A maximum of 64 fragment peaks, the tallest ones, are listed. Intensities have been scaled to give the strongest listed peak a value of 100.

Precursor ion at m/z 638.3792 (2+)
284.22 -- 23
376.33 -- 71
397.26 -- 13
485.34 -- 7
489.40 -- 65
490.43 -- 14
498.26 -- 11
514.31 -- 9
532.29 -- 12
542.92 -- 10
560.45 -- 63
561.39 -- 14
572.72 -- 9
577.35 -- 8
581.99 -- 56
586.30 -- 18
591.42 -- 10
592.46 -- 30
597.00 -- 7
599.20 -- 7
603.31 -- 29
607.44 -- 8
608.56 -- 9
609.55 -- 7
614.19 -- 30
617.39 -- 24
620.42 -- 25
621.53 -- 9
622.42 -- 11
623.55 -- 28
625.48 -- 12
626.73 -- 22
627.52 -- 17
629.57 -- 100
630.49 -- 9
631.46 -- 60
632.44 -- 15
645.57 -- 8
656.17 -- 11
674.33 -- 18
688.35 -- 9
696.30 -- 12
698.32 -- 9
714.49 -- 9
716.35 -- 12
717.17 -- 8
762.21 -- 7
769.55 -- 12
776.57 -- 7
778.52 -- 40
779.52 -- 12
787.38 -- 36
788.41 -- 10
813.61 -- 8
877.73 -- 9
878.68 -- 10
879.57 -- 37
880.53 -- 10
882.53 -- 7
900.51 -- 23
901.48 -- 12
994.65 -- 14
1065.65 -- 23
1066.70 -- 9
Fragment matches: 376.33 (y1), 397.26 (b4), 489.40 (y2), 490.43 (y2 isotope), 498.26 (b5), 560.45 (y3), 561.39 (y3 isotope), 581.99 (y9++), 617.39 (a6), 629.57 (parent-H2O++), 631.46 (y4), 632.44 (y4 isotope), 688.35 (a7), 698.32 (b7-H2O), 716.35 (b7), 778.52 (y5), 779.52 (y5 isotope), 787.38 (b8), 788.41 (b8 isotope), 879.57 (y6), 880.53 (y6 isotope), 882.53 (b9-H2O), 900.51 (b9), 901.48 (b9 isotope), 994.65 (y7), 1065.65 (y8), 1066.70 (y8 isotope)
Likeliest peptide: IPADTFAALK(tmt)
Confidence: 99%
Mods: a TMT 6/10/11-plex tag on K10; Molecular formula: C57[13C]4H99N12[15N]O16; Matched intensity: 61%; Bonds covered: 9 of 9; Residues whose order the peaks leave open: none

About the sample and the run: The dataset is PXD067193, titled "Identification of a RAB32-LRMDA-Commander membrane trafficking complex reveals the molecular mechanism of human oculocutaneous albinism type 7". The sample was prepared from Homo sapiens. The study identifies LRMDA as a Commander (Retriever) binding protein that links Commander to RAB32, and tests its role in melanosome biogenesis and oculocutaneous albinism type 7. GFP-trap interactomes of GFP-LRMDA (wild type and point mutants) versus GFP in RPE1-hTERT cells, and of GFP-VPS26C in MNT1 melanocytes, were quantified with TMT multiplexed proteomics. Conditions of this sample: material: GFP-trap pulldown from cultured cells; treatment: GFP-trap pull-down; method: TMT 10plex, high-pH fractionated, SPS-MS3, Proteome Discoverer result file. The proteins were cleaved with trypsin. Fragmented using CID. MS2 resolution: low (0.5 m/z tolerance).